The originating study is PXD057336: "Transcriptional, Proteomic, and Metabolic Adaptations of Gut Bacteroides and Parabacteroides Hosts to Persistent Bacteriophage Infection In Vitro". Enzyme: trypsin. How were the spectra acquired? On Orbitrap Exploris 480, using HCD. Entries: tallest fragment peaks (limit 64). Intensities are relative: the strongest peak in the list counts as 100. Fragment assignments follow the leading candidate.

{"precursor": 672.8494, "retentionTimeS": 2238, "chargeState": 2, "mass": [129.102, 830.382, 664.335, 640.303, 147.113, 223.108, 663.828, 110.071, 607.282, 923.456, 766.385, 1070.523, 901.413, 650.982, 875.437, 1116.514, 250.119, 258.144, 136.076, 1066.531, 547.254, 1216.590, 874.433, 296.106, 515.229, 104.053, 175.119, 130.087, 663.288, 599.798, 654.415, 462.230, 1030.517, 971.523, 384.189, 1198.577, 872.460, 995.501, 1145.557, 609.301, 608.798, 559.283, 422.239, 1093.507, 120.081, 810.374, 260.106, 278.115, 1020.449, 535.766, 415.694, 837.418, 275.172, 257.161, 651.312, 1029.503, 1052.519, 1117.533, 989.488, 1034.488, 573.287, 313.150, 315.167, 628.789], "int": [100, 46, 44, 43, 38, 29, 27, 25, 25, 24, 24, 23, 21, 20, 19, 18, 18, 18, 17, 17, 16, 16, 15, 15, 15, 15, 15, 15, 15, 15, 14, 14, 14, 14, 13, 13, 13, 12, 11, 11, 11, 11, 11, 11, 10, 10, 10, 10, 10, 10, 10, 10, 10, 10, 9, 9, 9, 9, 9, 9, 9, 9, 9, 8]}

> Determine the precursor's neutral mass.
Neutral mass = 2 × (m/z − 1.00728) = 1343.684 Da.

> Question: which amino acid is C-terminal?
Lysine (K).

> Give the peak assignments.
147.113: y1 +K | 275.172: y2 +Q | 422.239: y3 +F | 872.460: y7 | 1030.517: y9 +SA | 1145.557: y10 +D | 573.287: y10^2 | 1216.590: y11 +A | 608.798: y11^2 | 315.167: b3 +KAD | 810.374: b8 | 923.456: b9 +L | 462.230: b9^2 | 1070.523: b10 +F | 535.766: b10^2 | 1198.577: b11 +Q | 599.798: b11^2 | 129.102: y1-H2O | 130.087: y1-NH3 | 257.161: y2-H2O | 258.144: y2-NH3 | 384.189: b4-H2O | 1052.519: b10-H2O | 664.335: p-NH3^2 | 110.071: immonium H | 120.081: immonium F | 609.301: y11^2 M+1

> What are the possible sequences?
* KADSAHEALFQK (firm)